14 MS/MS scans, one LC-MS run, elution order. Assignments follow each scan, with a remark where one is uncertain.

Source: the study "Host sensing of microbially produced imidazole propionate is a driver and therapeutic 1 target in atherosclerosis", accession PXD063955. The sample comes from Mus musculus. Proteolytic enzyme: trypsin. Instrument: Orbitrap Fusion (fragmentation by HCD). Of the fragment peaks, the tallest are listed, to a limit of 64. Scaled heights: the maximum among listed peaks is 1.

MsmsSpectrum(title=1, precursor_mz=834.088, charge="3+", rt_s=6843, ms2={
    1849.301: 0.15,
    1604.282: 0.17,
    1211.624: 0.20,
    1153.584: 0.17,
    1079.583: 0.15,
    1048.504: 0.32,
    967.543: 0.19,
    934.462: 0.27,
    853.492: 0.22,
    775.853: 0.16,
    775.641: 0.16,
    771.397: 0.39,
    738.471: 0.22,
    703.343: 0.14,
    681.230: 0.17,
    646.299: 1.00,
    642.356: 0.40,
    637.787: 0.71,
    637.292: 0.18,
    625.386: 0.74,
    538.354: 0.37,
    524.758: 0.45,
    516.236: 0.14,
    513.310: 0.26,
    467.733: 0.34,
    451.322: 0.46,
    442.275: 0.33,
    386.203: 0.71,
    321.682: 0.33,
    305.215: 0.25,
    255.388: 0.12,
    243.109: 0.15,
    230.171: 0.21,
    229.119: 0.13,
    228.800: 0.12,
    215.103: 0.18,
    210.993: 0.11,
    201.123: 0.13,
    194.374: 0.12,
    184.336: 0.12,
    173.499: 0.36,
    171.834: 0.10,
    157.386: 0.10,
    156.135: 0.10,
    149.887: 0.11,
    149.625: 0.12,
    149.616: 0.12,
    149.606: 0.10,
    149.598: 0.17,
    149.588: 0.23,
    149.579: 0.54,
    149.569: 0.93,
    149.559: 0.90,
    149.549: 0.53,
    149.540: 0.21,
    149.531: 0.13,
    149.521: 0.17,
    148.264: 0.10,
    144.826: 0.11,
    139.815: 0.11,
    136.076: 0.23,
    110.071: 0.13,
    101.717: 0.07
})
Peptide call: (tmtpro)-HAEEYNQDLENDLSSK(tmtpro)
P(correct): 99%
Modified residues: a TMTpro tag on the N-terminus and a TMTpro tag on K16
Explained peaks:
451.32,y1+
538.35,y2+
625.39,y3+
738.47,y4+
853.49,y5+
967.54,y6+
442.28,b1+
513.31,b2+
642.36,b3+
321.68,b3++
771.40,b4+
386.20,b4++
934.46,b5+
467.73,b5++
1048.50,b6+
524.76,b6++
646.30,b8++
637.29,b8-H2O++
637.79,b8-NH3++
201.12,int LS
229.12,int DL
243.11,int NQ
110.07,immonium H
136.08,immonium Y
305.22,whole tag

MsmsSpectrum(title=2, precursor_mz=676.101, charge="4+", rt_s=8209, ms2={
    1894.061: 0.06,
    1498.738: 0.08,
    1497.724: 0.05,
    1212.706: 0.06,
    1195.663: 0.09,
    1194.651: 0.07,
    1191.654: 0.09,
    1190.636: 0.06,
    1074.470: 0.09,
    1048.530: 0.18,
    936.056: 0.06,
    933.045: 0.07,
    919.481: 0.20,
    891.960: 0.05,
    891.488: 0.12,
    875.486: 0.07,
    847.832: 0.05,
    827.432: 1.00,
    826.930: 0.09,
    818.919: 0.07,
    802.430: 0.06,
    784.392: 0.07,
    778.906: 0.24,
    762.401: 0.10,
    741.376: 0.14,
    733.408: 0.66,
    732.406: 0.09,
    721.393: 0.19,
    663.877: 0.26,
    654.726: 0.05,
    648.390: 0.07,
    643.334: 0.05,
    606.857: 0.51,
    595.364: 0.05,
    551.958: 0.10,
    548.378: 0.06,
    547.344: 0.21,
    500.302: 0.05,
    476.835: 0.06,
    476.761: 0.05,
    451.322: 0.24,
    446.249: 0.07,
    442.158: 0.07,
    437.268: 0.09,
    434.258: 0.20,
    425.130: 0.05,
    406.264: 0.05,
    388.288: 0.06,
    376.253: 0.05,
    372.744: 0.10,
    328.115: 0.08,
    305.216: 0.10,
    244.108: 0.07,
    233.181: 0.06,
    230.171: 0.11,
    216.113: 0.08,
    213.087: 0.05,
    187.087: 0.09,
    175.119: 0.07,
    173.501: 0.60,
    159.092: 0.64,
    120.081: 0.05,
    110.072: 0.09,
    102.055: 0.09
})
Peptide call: (tmtpro)-ELEGWEPDDNPIEEHRK(tmtpro)
P(correct): 99%
Modified residues: a TMTpro tag on the N-terminus and a TMTpro tag on K17
Explained peaks:
451.32,y1+
372.74,y3++
437.27,y4++
1212.71,y7+
606.86,y7++
663.88,y8++
721.39,y9++
778.91,y10++
827.43,y11++
551.96,y11+++
891.96,y12++
434.26,b1+
547.34,b2+
733.41,b4+
919.48,b5+
1048.53,b6+
818.92,y11-NH3++
406.26,a1+
648.39,a3+
891.49,a5+
213.09,int PD
216.11,int GW-CO
244.11,int GW
328.12,int PDD
442.16,int PDDN
102.06,immonium E
110.07,immonium H
159.09,immonium W
305.22,whole tag

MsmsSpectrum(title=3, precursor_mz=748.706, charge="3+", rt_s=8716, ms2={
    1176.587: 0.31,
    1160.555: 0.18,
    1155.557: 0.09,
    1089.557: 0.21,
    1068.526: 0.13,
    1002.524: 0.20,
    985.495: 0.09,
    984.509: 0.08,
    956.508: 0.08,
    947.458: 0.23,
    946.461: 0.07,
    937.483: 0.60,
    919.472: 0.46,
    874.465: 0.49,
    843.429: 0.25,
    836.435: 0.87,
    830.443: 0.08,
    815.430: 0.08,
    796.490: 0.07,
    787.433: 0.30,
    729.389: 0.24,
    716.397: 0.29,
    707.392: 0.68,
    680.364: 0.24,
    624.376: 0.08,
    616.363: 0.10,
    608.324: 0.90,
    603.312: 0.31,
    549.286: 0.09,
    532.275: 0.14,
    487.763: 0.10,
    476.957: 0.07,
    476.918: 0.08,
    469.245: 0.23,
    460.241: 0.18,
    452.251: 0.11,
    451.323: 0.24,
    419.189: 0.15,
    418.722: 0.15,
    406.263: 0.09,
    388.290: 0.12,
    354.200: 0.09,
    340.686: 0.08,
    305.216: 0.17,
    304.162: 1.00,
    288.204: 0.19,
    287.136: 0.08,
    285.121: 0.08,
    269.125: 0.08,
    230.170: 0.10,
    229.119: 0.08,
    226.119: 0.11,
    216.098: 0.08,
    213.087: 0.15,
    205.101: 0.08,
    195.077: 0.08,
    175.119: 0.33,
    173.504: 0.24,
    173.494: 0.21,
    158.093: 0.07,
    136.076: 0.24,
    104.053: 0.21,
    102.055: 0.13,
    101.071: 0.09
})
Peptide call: (tmtpro)-TSDVETMSSQSALALDER
P(correct): 99%
Modified residues: a TMTpro tag on the N-terminus
Explained peaks:
175.12,y1+
304.16,y2+
419.19,y3+
532.28,y4+
603.31,y5+
716.40,y6+
787.43,y7+
874.47,y8+
1002.52,y9+
1089.56,y10+
1176.59,y11+
406.26,b1+
608.32,b3+
707.39,b4+
836.44,b5+
937.48,b6+
1068.53,b7+
1155.56,b8+
158.09,y1-NH3+
287.14,y2-NH3+
984.51,y9-H2O+
985.50,y9-NH3+
919.47,b6-H2O+
216.10,int SQ
229.12,int VE
101.07,immonium Q
102.06,immonium E
104.05,immonium M
305.22,whole tag

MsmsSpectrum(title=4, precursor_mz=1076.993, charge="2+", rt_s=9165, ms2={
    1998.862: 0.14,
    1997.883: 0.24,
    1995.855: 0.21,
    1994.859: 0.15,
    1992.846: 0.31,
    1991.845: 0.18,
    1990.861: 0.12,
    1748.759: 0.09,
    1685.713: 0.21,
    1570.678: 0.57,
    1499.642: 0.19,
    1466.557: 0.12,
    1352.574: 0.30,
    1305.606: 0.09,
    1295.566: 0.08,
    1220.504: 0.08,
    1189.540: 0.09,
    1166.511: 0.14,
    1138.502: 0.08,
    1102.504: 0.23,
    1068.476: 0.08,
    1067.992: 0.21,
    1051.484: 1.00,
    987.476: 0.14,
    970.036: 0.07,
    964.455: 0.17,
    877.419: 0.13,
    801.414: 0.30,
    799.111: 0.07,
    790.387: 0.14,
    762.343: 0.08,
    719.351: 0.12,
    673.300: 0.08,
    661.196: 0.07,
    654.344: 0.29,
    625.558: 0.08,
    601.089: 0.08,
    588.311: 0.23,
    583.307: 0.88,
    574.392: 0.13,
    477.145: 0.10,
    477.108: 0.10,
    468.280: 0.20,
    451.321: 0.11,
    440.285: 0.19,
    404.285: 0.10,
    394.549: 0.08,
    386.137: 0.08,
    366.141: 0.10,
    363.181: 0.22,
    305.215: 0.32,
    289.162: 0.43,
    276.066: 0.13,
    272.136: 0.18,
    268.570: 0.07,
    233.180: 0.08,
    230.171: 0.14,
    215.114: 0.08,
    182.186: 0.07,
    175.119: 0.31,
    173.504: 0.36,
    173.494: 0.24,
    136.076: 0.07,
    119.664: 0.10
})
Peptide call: (tmtpro)-YDAFGEDSSSAMGIENR
P(correct): 99%
Modified residues: a TMTpro tag on the N-terminus
Explained peaks:
175.12,y1+
289.16,y2+
588.31,y5+
719.35,y6+
790.39,y7+
877.42,y8+
964.46,y9+
1051.48,y10+
1166.51,y11+
1295.57,y12+
1352.57,y13+
1499.64,y14+
1570.68,y15+
1685.71,y16+
468.28,b1+
583.31,b2+
654.34,b3+
801.41,b4+
987.48,b6+
1102.50,b7+
1189.54,b8+
272.14,y2-NH3+
440.29,a1+
1067.99,precursor-H2O++
1068.48,precursor-NH3++
136.08,immonium Y
305.22,whole tag

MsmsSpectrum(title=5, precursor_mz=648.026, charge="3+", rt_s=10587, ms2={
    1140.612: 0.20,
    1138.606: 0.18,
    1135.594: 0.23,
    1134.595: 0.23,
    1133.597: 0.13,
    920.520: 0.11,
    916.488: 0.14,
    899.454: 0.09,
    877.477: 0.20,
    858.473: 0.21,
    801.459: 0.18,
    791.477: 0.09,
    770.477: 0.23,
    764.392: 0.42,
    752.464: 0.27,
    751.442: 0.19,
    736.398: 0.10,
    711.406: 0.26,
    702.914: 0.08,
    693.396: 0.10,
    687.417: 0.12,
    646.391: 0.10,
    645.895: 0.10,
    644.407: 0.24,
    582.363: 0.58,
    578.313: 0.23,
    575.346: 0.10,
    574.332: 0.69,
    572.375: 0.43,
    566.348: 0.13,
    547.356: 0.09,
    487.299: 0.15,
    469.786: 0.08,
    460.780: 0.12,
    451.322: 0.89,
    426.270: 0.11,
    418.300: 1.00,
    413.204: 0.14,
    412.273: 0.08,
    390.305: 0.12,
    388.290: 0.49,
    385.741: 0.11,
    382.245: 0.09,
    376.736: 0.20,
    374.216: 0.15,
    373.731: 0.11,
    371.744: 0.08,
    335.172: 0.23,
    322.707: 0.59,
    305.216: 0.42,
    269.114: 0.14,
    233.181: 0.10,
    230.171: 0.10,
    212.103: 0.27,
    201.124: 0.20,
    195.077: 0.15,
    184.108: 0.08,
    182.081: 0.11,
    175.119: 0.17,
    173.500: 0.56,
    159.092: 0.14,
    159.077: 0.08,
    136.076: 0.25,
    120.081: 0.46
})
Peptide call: (tmtpro)-DSAWILEQEDK(tmtpro)
P(correct): 90%
Modified residues: a TMTpro tag on the N-terminus and a TMTpro tag on K11
Explained peaks:
451.32,y1+
566.35,y2+
578.31,b3+
764.39,b4+
877.48,b5+
736.40,a4+
159.09,immonium W
305.22,whole tag

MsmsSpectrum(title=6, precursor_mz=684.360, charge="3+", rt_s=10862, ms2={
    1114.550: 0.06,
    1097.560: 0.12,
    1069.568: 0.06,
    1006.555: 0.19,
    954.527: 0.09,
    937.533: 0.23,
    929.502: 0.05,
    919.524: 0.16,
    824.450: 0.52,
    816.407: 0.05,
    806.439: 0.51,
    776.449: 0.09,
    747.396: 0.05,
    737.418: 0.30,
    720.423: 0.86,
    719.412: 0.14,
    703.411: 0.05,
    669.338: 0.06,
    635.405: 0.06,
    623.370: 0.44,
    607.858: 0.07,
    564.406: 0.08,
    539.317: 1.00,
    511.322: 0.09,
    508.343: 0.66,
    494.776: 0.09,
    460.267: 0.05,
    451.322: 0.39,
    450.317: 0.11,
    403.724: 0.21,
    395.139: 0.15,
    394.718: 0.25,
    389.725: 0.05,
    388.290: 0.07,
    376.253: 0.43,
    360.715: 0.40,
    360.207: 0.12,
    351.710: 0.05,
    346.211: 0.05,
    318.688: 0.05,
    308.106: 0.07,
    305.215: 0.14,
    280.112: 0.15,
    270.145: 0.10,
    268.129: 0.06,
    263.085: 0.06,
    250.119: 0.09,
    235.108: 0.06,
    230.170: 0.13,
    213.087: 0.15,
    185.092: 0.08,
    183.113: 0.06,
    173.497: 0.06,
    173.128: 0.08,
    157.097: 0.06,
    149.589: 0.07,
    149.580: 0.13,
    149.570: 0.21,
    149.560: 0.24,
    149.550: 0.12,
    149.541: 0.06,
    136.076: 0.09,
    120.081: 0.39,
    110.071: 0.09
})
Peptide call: (tmtpro)-AYPTSIC(cam)FSPDGK(tmtpro)
P(correct): 90%
Modified residues: a TMTpro tag on the N-terminus, carbamidomethylation on C7 and a TMTpro tag on K13
Explained peaks:
451.32,y1+
508.34,y2+
623.37,y3+
720.42,y4+
360.72,y4++
954.53,y6+
1114.55,y7+
376.25,b1+
539.32,b2+
737.42,b4+
824.45,b5+
937.53,b6+
1097.56,b7+
351.71,y4-H2O++
719.41,b4-H2O+
806.44,b5-H2O+
919.52,b6-H2O+
511.32,a2+
1069.57,a7+
157.10,int SP-CO
185.09,int SP
213.09,int PD
235.11,int FS
280.11,int C(cam)F-CO
308.11,int C(cam)F
395.14,int C(cam)FS
120.08,immonium F
136.08,immonium Y
305.22,whole tag

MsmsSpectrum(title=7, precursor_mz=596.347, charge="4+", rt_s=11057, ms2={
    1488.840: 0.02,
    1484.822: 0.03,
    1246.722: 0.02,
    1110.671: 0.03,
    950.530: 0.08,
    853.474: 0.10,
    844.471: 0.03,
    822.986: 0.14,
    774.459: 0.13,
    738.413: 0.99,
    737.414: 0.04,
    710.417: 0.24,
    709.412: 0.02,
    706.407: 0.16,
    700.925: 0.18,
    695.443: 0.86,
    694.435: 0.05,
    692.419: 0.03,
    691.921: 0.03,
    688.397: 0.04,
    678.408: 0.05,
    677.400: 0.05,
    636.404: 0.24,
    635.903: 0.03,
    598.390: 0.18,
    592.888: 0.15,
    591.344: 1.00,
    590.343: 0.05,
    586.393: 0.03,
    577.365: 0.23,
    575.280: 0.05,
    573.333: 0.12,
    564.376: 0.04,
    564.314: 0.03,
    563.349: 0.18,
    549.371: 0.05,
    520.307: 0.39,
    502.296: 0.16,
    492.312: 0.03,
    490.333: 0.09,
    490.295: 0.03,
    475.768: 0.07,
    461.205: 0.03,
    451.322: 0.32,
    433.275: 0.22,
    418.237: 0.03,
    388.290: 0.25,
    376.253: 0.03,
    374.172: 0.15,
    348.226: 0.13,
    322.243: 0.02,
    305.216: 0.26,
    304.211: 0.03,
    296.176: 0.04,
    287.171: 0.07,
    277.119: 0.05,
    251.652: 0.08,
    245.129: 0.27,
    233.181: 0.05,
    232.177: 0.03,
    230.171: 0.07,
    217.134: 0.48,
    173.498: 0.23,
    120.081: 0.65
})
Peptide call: (tmtpro)-QSAFPFESGK(tmtpro)PFK(tmtpro)
P(correct): 99%
Modified residues: a TMTpro tag on the N-terminus, a TMTpro tag on K10 and a TMTpro tag on K13
Explained peaks:
451.32,y1+
598.39,y2+
695.44,y3+
348.23,y3++
564.38,y4++
592.89,y5++
636.40,y6++
700.93,y7++
774.46,y8++
822.99,y9++
433.28,b1+
520.31,b2+
591.34,b3+
738.41,b4+
844.47,b10++
691.92,y7-H2O++
692.42,y7-NH3++
502.30,b2-H2O+
573.33,b3-H2O+
492.31,a2+
563.35,a3+
710.42,a4+
217.13,int FP-CO
245.13,int FP
277.12,int FE
374.17,int PFE
461.21,int PFES
490.33,int GK(tmtpro)
577.37,int SGK(tmtpro)
706.41,int ESGK(tmtpro)
950.53,int PFESGK(tmtpro)
120.08,immonium F
305.22,whole tag

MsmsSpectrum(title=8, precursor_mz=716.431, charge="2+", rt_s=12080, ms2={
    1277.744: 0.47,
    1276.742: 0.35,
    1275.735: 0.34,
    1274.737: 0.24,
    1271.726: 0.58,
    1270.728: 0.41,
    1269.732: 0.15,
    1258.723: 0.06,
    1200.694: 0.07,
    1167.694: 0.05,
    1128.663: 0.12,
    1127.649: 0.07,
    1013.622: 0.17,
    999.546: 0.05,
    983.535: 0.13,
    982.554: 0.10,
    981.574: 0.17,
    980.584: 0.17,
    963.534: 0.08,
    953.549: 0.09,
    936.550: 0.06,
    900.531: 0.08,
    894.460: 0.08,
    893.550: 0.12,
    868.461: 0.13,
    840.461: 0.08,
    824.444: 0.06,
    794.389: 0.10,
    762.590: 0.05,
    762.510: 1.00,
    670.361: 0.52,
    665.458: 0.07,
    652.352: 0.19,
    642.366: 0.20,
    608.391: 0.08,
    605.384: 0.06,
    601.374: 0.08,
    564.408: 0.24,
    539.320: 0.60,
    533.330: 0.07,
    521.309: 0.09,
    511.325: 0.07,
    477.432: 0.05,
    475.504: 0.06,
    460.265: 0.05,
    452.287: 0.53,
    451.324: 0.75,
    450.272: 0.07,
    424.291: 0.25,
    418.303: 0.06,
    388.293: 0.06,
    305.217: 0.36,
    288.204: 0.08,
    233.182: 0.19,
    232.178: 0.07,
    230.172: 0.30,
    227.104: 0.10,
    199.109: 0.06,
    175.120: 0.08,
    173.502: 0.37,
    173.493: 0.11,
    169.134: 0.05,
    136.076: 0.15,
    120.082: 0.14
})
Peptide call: (tmtpro)-FSMPTLK(tmtpro)
P(correct): 99%
Modified residues: a TMTpro tag on the N-terminus and a TMTpro tag on K7
Explained peaks:
451.32,y1+
564.41,y2+
665.46,y3+
762.51,y4+
893.55,y5+
980.58,y6+
452.29,b1+
539.32,b2+
670.36,b3+
868.46,b5+
521.31,b2-H2O+
652.35,b3-H2O+
963.53,b6-H2O+
424.29,a1+
511.33,a2+
642.37,a3+
199.11,int PT
120.08,immonium F
305.22,whole tag

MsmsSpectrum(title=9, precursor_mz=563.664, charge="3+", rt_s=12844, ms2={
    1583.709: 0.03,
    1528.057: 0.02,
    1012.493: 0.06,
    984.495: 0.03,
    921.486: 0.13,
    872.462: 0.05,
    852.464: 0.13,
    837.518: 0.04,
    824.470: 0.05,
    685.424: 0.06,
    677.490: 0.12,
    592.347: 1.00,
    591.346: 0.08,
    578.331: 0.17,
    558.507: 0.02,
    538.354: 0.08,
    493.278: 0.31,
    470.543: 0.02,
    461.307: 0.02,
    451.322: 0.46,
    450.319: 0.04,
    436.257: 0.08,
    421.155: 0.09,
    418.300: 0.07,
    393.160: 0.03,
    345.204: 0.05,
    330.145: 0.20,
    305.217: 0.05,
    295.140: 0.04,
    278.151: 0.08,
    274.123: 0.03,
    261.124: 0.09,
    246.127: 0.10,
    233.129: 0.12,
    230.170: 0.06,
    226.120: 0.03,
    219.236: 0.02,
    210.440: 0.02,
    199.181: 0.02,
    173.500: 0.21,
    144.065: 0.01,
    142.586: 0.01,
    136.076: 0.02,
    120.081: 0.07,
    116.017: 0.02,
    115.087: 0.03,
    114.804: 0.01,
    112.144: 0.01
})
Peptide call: (tmtpro)-MGVPYC(cam)IIK(tmtpro)
P(correct): 99%
Modified residues: a TMTpro tag on the N-terminus, carbamidomethylation on C6 and a TMTpro tag on K9
Explained peaks:
451.32,y1+
677.49,y3+
837.52,y4+
436.26,b1+
493.28,b2+
592.35,b3+
852.46,b5+
1012.49,b6+
824.47,a5+
984.50,a6+
233.13,int PY-CO
246.13,int C(cam)I-CO
261.12,int PY
274.12,int C(cam)I
421.16,int PYC(cam)
136.08,immonium Y
305.22,whole tag

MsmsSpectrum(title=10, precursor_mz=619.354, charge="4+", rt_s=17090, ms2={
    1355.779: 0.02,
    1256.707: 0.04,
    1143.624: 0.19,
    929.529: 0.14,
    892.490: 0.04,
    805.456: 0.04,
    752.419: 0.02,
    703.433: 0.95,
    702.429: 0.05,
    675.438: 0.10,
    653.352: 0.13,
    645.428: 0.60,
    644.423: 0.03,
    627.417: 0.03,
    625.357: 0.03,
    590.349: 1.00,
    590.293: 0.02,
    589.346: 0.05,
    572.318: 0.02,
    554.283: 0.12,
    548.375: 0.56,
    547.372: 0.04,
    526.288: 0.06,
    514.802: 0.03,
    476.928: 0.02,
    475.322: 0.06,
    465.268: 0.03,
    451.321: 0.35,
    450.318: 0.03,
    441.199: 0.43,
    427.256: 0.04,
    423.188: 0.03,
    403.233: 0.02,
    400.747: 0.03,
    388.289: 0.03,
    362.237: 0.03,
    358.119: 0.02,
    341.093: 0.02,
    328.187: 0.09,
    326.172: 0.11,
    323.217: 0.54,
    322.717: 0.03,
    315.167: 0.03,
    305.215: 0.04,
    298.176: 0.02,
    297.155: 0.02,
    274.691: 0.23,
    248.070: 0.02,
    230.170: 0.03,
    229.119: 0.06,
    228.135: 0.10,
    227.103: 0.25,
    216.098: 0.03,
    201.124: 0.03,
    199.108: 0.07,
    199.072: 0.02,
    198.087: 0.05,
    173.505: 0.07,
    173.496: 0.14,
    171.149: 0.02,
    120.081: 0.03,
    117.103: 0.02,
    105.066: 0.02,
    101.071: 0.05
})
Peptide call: (tmtpro)-GLDIPEVDLVVQSC(cam)PPK(tmtpro)
P(correct): 99%
Modified residues: a TMTpro tag on the N-terminus, carbamidomethylation on C14 and a TMTpro tag on K17
Explained peaks:
451.32,y1+
548.38,y2+
274.69,y2++
645.43,y3+
323.22,y3++
805.46,y4+
403.23,y4++
892.49,y5+
362.24,b1+
475.32,b2+
590.35,b3+
703.43,b4+
929.53,b6+
1143.62,b8+
1256.71,b9+
1355.78,b10+
627.42,y3-H2O+
675.44,a4+
198.09,int QS-H2O
199.11,int PE-CO
201.12,int LD-CO
216.10,int QS
227.10,int PE
228.14,int VQ
229.12,int LD
248.07,int SC(cam)
297.16,int VQS-H2O
315.17,int VQS
326.17,int DIP
328.19,int VDL
427.26,int VDLV
441.20,int PEVD
554.28,int PEVDL
653.35,int PEVDLV
101.07,immonium Q
305.22,whole tag

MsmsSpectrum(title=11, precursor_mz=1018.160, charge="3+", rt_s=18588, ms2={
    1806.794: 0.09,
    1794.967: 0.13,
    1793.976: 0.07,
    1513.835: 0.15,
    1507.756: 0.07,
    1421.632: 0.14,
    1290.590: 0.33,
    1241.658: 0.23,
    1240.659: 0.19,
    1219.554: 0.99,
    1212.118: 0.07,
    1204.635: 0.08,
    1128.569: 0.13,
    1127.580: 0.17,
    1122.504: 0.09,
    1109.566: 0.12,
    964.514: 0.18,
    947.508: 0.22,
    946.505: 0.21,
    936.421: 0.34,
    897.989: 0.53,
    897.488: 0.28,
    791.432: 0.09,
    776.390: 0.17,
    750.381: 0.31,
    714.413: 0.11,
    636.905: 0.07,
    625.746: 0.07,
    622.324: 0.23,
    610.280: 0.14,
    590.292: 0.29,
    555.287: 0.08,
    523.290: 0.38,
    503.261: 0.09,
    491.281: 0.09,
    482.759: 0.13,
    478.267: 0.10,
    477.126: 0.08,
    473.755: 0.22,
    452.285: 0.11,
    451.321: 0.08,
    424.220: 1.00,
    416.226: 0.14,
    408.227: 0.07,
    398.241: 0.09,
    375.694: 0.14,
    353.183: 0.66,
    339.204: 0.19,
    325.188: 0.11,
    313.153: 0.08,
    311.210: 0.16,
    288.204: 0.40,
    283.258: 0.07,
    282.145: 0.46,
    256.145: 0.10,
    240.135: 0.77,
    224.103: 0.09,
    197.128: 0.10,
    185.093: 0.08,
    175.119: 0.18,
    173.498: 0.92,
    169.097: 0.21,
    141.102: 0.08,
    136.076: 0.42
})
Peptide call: (ac)-AAPAAVLGPSALGQSGPGSMAPWC(cam)SVSSGPSR
P(correct): 99%
Modified residues: acetylation on the N-terminus and carbamidomethylation on C24
Explained peaks:
175.12,y1+
416.23,y4+
503.26,y5+
590.29,y6+
776.39,y8+
936.42,y9+
1122.50,y10+
1219.55,y11+
610.28,y11++
1290.59,y12+
1421.63,y13+
1806.79,y18+
185.09,b2+
282.15,b3+
353.18,b4+
424.22,b5+
523.29,b6+
325.19,a4+
240.14,int APA
313.15,int GPSA
339.20,int PAAV
452.29,int PAAVL

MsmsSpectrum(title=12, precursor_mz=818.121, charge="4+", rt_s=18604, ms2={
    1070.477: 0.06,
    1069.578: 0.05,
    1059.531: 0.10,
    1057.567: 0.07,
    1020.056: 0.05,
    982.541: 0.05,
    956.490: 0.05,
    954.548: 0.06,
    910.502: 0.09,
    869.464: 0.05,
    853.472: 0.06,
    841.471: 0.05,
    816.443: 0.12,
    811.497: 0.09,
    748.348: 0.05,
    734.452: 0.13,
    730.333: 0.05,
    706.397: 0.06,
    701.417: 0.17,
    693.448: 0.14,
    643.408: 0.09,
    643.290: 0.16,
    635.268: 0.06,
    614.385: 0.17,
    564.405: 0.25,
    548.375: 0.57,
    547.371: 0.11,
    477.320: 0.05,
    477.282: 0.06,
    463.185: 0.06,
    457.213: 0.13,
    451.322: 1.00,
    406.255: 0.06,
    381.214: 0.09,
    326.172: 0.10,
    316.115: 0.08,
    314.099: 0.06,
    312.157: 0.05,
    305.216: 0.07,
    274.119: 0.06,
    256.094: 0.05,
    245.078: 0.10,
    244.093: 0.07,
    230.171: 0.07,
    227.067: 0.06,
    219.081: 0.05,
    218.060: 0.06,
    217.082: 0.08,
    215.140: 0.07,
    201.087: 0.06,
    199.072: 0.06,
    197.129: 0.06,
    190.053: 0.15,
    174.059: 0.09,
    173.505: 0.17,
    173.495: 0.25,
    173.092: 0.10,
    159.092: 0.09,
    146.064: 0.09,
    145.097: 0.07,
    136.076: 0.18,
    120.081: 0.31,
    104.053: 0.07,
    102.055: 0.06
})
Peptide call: (ac)-M(ox)EDSMDMDMSPLRPQNYLFGC(cam)ELK(tmtpro)
P(correct): 30%
Runners-up: (ac)-MEDSM(ox)DMDMSPLRPQNYLFGC(cam)ELK(tmtpro) (20%); (ac)-MEDSMDMDM(ox)SPLRPQNYLFGC(cam)ELK(tmtpro) (20%); (ac)-MEDSMDM(ox)DMSPLRPQNYLFGC(cam)ELK(tmtpro) (20%)
Explained peaks (best match):
451.32,y1+
564.41,y2+
693.45,y3+
853.47,y4+
910.50,y5+
1057.57,y6+
1020.06,y14++
190.05,b1+
706.40,int PLRPQN
102.06,immonium E
104.05,immonium M
120.08,immonium F
136.08,immonium Y
305.22,whole tag

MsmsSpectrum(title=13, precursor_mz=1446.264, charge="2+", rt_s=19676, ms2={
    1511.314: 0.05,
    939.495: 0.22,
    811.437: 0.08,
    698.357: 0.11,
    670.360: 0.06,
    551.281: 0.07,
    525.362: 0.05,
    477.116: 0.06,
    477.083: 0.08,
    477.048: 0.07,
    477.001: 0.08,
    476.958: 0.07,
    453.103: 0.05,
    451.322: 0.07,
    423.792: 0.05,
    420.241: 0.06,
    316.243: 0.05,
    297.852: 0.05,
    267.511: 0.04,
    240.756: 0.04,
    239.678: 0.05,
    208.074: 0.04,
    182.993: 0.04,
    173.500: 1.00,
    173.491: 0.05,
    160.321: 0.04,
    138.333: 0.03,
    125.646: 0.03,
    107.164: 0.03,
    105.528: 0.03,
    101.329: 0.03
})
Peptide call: (tmtpro)-DMFLQPDLNSLVDFSTANQK(tmtpro)
P(correct): 90%
Modified residues: a TMTpro tag on the N-terminus and a TMTpro tag on K20
Explained peaks:
451.32,y1+
420.24,b1+
551.28,b2+
698.36,b3+
811.44,b4+
939.50,b5+
670.36,a3+

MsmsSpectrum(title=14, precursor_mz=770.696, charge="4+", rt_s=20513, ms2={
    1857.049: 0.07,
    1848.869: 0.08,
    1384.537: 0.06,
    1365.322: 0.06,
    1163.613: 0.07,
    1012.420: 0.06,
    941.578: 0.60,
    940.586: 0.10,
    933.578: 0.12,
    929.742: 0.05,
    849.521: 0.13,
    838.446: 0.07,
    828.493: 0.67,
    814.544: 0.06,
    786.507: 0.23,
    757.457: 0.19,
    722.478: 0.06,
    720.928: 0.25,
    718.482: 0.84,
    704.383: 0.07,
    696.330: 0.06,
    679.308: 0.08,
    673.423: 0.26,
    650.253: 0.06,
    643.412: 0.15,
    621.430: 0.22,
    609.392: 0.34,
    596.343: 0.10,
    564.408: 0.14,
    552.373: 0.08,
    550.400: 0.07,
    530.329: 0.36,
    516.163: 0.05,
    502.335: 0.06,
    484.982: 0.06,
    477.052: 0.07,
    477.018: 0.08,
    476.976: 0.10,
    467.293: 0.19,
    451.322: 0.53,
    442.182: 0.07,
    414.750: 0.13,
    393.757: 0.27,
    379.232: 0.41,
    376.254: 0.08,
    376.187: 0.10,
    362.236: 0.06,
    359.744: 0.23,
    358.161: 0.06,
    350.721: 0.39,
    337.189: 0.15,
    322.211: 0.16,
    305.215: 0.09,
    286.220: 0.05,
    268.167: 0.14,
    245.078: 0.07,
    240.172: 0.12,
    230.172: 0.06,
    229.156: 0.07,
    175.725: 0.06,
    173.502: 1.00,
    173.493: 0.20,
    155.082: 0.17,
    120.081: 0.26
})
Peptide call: (tmtpro)-GPAIGGALPGISIQGPQGNLQMPGIK(tmtpro)
P(correct): 90%
Modified residues: a TMTpro tag on the N-terminus and a TMTpro tag on K26
Explained peaks:
451.32,y1+
564.41,y2+
621.43,y3+
718.48,y4+
359.74,y4++
849.52,y5+
362.24,b1+
530.33,b3+
643.41,b4+
757.46,b6+
828.49,b7+
941.58,b8+
502.34,a3+
268.17,int LPG
596.34,int PGISIQ
305.22,whole tag